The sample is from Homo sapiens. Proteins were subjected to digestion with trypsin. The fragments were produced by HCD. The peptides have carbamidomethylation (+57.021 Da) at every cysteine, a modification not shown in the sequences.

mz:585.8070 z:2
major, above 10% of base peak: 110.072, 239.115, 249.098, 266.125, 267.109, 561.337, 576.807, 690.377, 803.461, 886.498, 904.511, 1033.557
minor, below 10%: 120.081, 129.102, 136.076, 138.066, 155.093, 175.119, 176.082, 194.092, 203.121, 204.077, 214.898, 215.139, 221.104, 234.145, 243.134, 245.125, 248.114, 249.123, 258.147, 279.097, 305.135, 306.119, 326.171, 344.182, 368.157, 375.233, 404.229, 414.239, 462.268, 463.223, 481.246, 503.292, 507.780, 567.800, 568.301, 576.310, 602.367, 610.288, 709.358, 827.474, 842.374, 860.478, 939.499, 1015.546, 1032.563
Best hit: HQ[+0.9840]TLEVSLSR
Certainty: 99%
Modified residues: deamidation on Q2; Calculated mass: 1169.6041 Da; Precursor error: -3.9 ppm; Matched intensity: 77%; Backbone bonds with an ion: 8 of 9; Protein match: NFATC2-interacting protein (NFATC2IP, Q8NCF5); Location: 358-367; Organism: Homo sapiens; Neutral mass: 1169.599 Da
Interpreted peaks: 175.119: y1, 375.233: y3, 462.268: y4, 561.337: y5, 690.377: y6, 803.461: y7, 904.511: y8, 1033.557: y9, 267.109: b2, 368.157: b3, 481.246: b4, 610.288: b5, 709.358: b6, 245.125: y2-NH3, 886.498: y8-H2O, 1015.546: y9-H2O, 249.098: b2-H2O, 463.223: b4-H2O, 239.115: a2, 576.807: p-H2O²⁺, 215.139: int TL, 243.134: int LE, 326.171: int Q[+0.9840]TL-H2O, 344.182: int Q[+0.9840]TL, 110.072: immonium H